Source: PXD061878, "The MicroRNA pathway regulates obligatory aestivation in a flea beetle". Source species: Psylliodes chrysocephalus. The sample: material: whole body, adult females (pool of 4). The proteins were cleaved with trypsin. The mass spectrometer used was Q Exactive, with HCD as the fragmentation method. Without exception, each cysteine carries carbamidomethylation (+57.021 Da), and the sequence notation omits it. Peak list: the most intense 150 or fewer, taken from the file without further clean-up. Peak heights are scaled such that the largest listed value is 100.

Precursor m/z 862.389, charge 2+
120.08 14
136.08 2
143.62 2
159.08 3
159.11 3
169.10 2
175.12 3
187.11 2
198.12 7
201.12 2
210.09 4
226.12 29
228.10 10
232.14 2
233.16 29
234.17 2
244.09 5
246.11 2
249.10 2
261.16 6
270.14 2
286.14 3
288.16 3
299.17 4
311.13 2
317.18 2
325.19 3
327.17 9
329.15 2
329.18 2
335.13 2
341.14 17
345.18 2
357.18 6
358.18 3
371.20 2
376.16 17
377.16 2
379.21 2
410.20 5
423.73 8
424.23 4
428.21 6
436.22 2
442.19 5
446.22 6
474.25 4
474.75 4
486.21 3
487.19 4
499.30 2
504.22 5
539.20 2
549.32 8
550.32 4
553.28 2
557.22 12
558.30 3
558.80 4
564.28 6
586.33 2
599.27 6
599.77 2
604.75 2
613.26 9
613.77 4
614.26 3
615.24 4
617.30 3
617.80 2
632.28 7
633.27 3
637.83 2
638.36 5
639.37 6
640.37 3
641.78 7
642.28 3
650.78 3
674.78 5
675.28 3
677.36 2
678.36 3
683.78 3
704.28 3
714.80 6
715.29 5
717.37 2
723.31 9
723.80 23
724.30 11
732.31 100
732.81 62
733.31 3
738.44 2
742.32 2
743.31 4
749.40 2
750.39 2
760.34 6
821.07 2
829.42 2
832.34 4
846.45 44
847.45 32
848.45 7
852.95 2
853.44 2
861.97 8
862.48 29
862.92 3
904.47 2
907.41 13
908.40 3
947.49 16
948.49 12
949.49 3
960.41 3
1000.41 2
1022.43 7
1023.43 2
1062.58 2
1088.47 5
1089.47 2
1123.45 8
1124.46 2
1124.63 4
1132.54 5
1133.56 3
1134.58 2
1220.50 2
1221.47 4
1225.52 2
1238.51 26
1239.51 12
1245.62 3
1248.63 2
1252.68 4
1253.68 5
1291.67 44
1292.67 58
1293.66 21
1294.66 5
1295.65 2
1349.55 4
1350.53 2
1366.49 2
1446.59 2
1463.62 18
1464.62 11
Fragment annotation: {"376.16": "y3", "504.22": "y4", "632.28": "y5", "760.34": "y6", "907.41": "y7", "1022.43": "y8", "1238.51": "y10", "1463.62": "y12", "732.31": "y12++", "261.16": "b2", "486.21": "y4-H2O", "487.19": "y4-NH3", "743.31": "y6-NH3", "1220.50": "y10-H2O", "1221.47": "y10-NH3", "1349.55": "y11-NH3", "674.78": "y11-H2O++", "1446.59": "y12-NH3", "723.31": "y12-H2O++", "723.80": "y12-NH3++", "233.16": "a2", "341.14": "int(PQD)", "442.19": "int(PQDT)", "557.22": "int(PQDTD)", "704.28": "int(PQDTDF)", "120.08": "immonium F", "136.08": "immonium Y", "234.17": "a2 M+1", "377.16": "y3 M+1", "675.28": "y11-H2O++ M+1", "724.30": "y12-NH3++ M+1", "732.81": "y12++ M+1", "733.31": "y12++ M+2", "908.40": "y7 M+1", "1239.51": "y10 M+1", "1464.62": "y12 M+1"}
Peptide: FIPQDTDFQQQHGY (prob. 0.99)
Monoisotopic mass: 1722.7638 Da
Bond coverage: 8 of 13
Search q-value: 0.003
Protein match: Uncharacterized protein (PSYICH_LOCUS2143, A0A9P0CI49)
Residues: 352-365
Precursor neutral mass: 1722.763 Da
Specificity: one end was not made by the enzyme